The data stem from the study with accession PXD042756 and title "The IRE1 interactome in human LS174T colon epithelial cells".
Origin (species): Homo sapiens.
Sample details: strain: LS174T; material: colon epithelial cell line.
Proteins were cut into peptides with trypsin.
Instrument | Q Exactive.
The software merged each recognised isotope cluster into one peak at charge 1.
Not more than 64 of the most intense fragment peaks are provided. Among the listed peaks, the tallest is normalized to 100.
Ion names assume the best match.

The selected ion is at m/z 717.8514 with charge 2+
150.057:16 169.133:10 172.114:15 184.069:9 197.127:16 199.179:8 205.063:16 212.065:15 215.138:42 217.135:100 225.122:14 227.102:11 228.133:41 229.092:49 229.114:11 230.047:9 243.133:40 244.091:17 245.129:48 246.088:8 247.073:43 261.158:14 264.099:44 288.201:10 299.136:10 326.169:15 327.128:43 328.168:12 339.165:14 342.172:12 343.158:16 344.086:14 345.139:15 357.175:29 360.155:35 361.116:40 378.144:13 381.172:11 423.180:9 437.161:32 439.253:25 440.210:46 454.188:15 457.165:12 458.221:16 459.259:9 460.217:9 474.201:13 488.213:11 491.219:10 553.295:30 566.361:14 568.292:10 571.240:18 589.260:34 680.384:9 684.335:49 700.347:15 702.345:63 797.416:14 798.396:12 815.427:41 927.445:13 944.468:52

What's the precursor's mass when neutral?
1433.688 Da = 2 × (m/z − 1.00728).

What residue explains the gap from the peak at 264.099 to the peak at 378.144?
Spacing 114.045 -> asparagine (N), residue mass 114.043.

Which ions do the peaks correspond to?
150.057 = y1 +M, 264.099 = y2 +N, 378.144 = y3 +N, 491.219 = y4 +L, 245.129 = b2 +ML, 360.155 = b3 +D, 488.213 = b4 +Q, 589.260 = b5 +T, 702.345 = b6 +L, 815.427 = b7 +L, 944.468 = b8 +E, 246.088 = y2-H2O, 247.073 = y2-NH3, 361.116 = y3-NH3, 474.201 = y4-NH3, 684.335 = b6-H2O, 797.416 = b7-H2O, 798.396 = b7-NH3, 927.445 = b8-NH3, 217.135 = a2, 460.217 = a4, 197.127 = int. TL-H2O, 215.138 = int. TL, 225.122 = int. LE-H2O, 228.133 = int. LN, 229.092 = int. NN, 243.133 = int. LE, 244.091 = int. DQ, 327.128 = int. DQT-H2O, 342.172 = int. LNN, 345.139 = int. DQT, 357.175 = int. LDQ, 458.221 = int. LDQT

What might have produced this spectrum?
MLDQTLLELNNM [confident, 99%]